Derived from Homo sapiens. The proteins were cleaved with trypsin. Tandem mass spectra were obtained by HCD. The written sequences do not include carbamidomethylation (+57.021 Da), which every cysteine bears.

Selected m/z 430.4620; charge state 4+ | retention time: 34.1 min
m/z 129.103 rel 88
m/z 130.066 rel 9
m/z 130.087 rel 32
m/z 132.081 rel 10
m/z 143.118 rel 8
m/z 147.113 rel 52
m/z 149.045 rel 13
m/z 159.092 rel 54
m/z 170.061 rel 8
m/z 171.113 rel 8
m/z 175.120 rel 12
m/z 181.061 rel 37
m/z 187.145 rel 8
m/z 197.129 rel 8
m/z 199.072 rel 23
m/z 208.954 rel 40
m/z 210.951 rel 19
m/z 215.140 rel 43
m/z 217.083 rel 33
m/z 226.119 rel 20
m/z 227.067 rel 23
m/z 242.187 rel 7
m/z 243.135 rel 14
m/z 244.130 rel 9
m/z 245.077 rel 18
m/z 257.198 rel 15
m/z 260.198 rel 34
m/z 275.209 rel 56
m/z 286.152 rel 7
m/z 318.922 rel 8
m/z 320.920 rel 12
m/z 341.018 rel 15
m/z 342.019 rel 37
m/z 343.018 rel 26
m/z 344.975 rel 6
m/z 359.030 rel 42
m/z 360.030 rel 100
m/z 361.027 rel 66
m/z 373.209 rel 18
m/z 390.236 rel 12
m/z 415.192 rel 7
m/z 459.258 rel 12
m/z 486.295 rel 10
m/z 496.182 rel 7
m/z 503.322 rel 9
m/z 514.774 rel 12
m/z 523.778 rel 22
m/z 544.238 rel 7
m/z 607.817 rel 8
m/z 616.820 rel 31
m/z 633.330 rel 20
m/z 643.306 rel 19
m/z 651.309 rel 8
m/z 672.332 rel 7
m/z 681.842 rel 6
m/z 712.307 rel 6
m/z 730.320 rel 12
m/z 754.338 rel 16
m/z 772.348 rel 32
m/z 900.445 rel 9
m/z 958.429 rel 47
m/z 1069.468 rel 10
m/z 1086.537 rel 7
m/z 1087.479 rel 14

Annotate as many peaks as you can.
147.113: y1 +K | 275.209: y2 +K | 390.236: y3 +D | 503.322: y4 +L | 459.258: y7^2 +REE | 523.778: y8^2 +E | 616.820: y9^2 +W | 243.135: b2 +LE | 958.429: b7 | 1087.479: b8 +E | 544.238: b8^2 | 129.103: y1-H2O | 130.087: y1-NH3 | 257.198: y2-H2O | 373.209: y3-NH3 | 486.295: y4-NH3 | 514.774: y8-H2O^2 | 607.817: y9-H2O^2 | 672.332: y10-H2O^2 | 1069.468: b8-H2O | 215.140: a2 | 415.192: internal ERE | 159.092: immonium W

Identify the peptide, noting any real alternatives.
1) LEDEWEREELDKK [high]

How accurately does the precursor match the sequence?
Calculation gives m/z 430.4612, hence an error of +1.7 ppm.